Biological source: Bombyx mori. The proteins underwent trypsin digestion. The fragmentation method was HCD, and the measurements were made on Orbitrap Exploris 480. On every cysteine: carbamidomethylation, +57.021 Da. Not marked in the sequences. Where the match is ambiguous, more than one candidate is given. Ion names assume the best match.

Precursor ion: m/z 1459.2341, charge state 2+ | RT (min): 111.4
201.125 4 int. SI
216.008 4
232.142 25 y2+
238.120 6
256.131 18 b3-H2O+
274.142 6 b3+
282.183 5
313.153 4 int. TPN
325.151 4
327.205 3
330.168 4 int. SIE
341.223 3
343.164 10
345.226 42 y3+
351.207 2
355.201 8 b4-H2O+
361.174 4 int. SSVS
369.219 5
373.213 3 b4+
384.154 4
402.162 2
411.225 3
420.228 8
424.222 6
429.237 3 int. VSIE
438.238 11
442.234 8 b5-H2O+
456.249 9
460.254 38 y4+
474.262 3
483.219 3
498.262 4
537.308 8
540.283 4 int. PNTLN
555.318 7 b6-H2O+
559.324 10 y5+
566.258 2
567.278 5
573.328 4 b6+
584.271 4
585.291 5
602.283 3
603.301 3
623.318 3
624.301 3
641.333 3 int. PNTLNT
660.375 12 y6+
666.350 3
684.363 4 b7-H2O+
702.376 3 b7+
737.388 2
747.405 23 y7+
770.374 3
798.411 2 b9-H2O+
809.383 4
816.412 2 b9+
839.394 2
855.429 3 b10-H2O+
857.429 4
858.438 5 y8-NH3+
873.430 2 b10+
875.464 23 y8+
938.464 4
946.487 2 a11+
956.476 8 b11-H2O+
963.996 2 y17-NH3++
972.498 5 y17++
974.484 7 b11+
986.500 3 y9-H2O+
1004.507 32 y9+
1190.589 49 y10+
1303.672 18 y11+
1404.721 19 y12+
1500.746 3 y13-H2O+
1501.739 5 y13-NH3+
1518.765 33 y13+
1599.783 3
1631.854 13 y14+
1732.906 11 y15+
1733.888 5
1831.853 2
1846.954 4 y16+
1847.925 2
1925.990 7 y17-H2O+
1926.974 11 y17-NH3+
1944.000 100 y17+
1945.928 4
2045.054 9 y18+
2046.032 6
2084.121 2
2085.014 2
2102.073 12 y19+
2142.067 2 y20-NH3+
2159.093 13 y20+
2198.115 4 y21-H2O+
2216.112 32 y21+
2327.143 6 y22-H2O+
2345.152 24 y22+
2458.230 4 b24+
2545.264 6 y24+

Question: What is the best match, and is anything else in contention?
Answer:
#1 VSSVSIEGGGTPNTLNTLWEQSTVDLGR (0.99)

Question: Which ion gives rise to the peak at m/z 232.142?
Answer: The peak at m/z 232.142 comes from y2+, that is, the last 2 residues (GR), charge 1+.